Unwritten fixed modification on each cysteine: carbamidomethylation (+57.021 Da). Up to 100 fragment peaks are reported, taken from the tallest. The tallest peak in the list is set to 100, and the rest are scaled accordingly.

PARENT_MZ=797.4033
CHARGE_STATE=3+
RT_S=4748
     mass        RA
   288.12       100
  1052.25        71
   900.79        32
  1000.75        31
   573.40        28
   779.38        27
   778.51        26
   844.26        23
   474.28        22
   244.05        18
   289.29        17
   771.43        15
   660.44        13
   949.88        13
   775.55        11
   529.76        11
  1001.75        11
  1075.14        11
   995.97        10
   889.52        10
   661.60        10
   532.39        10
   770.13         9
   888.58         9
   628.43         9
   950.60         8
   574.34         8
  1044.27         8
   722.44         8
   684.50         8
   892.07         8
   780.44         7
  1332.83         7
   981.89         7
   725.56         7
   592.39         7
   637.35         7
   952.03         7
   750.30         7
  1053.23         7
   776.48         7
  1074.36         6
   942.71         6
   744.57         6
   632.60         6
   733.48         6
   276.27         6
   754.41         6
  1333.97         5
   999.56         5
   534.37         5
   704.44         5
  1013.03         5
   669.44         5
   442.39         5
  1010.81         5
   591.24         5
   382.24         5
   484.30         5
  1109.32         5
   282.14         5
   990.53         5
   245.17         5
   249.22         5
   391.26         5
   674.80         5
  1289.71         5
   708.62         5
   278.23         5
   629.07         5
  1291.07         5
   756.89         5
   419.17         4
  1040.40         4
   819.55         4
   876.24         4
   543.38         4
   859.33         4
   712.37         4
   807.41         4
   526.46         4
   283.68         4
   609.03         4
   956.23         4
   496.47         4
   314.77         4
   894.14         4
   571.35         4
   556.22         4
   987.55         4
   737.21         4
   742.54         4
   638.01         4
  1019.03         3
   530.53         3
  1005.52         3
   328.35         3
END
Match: [+43.0058]-EAFTVIDQNRDGIIDKEDLR 0.85
PTMs: carbamylation on the N-terminus
Cleavages seen: 13 of 19
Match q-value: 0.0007
Order not shown by the fragments: E1-A2, N9-D11, G12-I13, E17-D18, L19-R20
Annotated peaks: b2+ at 244.05, y2+ at 288.12, b3+ at 391.26, b4-H2O+ or b8++ at 474.28, y9++ at 529.76, y4+ at 532.39, b5-H2O+ at 573.40, b5-H2O+ isotope at 574.34, b5+ at 591.24, y5+ at 660.44, b6+ at 704.44, y12++ at 722.44, y6+ at 775.55, y6+ isotope at 776.48, b7+ at 819.55, y14++ at 844.26, y7+ at 888.58, y15++ at 900.79, y16++ at 949.88, y17++ at 1000.75, b18++ at 1052.25, y18++ at 1074.36, b11+ at 1332.83, b11+ isotope at 1333.97

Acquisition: Biological source: Mus musculus. Protein cleavage by trypsin. Measured on LTQ Orbitrap Elite (CID). Low-resolution MS/MS; allow 0.5 m/z on fragment masses.